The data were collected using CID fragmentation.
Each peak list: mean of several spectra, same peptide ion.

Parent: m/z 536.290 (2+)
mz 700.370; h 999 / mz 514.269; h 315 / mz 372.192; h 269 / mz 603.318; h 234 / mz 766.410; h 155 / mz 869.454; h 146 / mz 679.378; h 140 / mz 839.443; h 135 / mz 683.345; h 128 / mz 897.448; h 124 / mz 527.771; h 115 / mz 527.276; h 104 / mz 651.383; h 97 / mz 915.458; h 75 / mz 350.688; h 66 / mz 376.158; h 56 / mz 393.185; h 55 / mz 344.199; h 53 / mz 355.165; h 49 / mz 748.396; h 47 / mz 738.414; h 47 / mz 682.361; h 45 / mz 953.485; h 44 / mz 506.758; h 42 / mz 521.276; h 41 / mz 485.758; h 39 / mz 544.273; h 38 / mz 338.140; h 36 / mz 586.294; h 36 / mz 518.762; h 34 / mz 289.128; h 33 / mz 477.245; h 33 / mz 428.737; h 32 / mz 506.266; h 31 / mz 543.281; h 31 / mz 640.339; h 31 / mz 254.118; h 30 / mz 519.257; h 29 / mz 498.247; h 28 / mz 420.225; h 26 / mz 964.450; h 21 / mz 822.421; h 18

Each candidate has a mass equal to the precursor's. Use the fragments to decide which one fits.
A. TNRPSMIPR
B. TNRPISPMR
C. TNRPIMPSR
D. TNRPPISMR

D, i.e. TNRPPISMR.

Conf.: 99%
Identified fragments: y2-NH3 (289.128); a3 (344.199); y6 2+ (350.688); b3-NH3 (355.165); b3 (372.192); y3-NH3 (376.158); y3 (393.185); y7-NH3 2+ (420.225); y7 2+ (428.737); y8-NH3 2+ (477.245); y8 2+ (485.758); y4 (506.266); prec-H2O 2+ (527.276); prec-NH3 2+ (527.771); y5-NH3 (586.294); y5 (603.318); a6 (651.383); b6 (679.378); y6-H2O (682.361); y6-NH3 (683.345); y6 (700.370); a7 (738.414); b7-H2O (748.396); b7 (766.410); y7-NH3 (839.443); a8 (869.454); b8 (897.448); y8-NH3 (953.485)